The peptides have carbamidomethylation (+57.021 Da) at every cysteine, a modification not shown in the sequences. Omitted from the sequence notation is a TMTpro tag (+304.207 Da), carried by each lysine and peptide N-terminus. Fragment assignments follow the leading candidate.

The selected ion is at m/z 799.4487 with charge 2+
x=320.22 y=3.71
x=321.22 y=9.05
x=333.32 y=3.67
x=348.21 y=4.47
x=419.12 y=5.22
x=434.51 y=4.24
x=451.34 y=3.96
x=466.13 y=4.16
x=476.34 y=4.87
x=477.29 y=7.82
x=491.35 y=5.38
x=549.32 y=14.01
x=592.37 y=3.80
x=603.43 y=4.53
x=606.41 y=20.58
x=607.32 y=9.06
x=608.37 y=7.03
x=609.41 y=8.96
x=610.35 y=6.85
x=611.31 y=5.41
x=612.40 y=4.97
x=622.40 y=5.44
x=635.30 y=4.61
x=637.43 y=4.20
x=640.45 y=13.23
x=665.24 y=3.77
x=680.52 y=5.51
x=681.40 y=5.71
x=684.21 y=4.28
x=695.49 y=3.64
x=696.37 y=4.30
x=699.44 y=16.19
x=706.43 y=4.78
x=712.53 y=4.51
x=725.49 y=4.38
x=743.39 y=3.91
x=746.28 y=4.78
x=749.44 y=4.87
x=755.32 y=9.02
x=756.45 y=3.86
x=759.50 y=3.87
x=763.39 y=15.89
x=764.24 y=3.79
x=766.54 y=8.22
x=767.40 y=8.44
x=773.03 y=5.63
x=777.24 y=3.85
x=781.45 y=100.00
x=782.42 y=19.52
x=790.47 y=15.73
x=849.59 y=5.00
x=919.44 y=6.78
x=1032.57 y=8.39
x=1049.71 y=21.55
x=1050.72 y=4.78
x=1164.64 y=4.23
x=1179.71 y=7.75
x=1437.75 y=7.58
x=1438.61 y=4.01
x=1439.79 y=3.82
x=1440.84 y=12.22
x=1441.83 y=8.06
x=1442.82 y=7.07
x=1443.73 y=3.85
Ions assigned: y(7) at 849.59 | y(9) +SL at 1049.71 | y(10) +D at 1164.64 | b(2) +ED at 549.32 | b(4) +SL at 749.44 | b(6) +GI at 919.44 | b(7) +L at 1032.57 | b(8) +F at 1179.71 | precursor-H2O^2 at 790.47 | y(9) M+1 at 1050.72
Assignment: EDSLGILFPFR
Probability correct: 90%
Not ruled out: none in contention
Modifications: only the fixed ones
Explained intensity: 17%
Bond coverage: 6 of 10
Protein: Sal-like protein 1 (SALL1, Q9NSC2)
Residues: 983-993
Organism: Homo sapiens
Precursor neutral mass: 1596.883 Da
Stretches of unproven order: S3-L4, G5-I6, P9-R11

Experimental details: Sample organism: Homo sapiens. The study asks which host proteins associate with Zika virus subgenomic flaviviral RNA (sfRNA) during infection. HEK293 cells expressing a BoxB-tagged sfRNA or a control RNA motif together with the BASU biotin ligase were infected with Zika virus or mock-infected, and biotinylated proteins were captured on streptavidin and quantified by isobaric-labelled LC-MS/MS. Protease used: trypsin. Instrument: Q Exactive HF; fragmentation: CID. Fragments were measured at unit resolution, so match them within 0.5 m/z.